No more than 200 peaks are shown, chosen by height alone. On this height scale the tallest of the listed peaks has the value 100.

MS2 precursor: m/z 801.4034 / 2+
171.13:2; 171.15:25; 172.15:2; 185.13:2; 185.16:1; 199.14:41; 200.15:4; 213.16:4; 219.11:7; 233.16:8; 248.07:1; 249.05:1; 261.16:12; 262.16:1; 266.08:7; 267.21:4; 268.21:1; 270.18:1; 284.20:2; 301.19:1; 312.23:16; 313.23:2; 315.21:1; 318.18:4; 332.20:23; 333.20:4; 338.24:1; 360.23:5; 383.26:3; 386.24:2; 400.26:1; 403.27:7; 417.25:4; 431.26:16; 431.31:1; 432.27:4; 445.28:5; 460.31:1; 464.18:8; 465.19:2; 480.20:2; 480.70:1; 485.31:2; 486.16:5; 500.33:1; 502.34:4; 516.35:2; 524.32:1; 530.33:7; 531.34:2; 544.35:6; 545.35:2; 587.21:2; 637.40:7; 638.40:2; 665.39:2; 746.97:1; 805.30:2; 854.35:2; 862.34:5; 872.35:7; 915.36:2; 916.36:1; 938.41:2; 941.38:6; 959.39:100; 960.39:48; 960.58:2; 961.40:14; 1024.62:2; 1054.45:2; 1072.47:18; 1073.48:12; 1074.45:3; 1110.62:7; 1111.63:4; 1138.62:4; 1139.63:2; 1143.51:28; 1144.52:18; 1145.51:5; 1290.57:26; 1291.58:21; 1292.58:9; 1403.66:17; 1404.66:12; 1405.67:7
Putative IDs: no confident match
Measured neutral mass: 1600.792 Da

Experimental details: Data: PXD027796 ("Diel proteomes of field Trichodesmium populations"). Hand-picked colonies rinsed in filtered seawater, collected on 0.2 µm filters and flash frozen; SDS protein extraction, tube-gel trypsin digestion; 4 h C18 nanoLC gradient on a Q Exactive HF, MS1 m/z 380-1280, data-dependent acquisition. Sample details: organism: Trichodesmium; material: colonies of mixed morphology; setting: open ocean surface, subtropical Atlantic; extract: SDS protein extract, tryptic digest. Digestion: trypsin. Measured on Q Exactive HF.